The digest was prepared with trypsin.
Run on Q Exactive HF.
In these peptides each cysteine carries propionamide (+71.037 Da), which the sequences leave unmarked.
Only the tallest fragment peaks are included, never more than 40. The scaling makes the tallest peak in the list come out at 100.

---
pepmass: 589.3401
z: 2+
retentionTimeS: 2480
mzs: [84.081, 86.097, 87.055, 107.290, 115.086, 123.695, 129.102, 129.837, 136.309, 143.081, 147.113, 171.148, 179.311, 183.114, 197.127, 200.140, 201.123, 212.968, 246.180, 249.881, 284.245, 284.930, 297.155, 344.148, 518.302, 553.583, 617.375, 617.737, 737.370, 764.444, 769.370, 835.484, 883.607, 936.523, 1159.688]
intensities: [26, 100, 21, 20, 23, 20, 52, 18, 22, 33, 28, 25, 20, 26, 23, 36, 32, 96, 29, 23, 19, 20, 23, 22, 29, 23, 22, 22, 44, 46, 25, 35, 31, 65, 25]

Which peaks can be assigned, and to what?
imm(K-NH3)	84.081
a2	115.086
y1-H2O	129.102
b2	143.081
y1	147.113
y2	246.180
y9++	518.302
y5	617.375
y6	764.444
y7	835.484
y8	936.523

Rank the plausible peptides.
AAVTAFWGKVK
Assignment confidence: 99%

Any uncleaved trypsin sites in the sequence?
Number missed: 1, directly after K9.